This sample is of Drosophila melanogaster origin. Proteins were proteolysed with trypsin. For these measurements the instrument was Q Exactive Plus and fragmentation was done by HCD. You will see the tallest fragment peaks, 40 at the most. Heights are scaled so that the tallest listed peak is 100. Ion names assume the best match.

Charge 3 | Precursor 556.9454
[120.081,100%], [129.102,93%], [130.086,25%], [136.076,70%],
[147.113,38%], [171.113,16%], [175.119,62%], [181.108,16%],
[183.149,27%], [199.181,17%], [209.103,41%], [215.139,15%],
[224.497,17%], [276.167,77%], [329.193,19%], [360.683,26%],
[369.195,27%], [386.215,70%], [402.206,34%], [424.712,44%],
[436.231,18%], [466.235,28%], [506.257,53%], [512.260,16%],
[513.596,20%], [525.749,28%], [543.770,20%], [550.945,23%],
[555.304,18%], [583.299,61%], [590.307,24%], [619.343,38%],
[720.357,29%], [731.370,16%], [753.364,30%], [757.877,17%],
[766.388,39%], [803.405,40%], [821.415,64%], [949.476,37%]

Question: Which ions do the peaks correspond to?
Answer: 120.081 -> immonium F; 175.119 -> y1; 181.108 -> a2; 209.103 -> b2; 215.139 -> int LT; 276.167 -> y2; 360.683 -> b6^2; 402.206 -> y6-H2O^2; 424.712 -> b7^2; 436.231 -> b4; 466.235 -> y7-H2O^2; 506.257 -> y4; 512.260 -> int NLFH; 525.749 -> b8^2; 543.770 -> y8^2; 550.945 -> prec-H2O^3; 555.304 -> a5; 583.299 -> b5; 619.343 -> y5; 720.357 -> b6; 757.877 -> y12-NH3^2; 766.388 -> y12^2; 803.405 -> y6-H2O; 821.415 -> y6; 949.476 -> y7

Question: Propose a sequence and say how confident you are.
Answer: HANLFHQW[Oxidation]LTETR
Probability correct: 0.90
Other candidates: -

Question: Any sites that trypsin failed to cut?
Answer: It has none.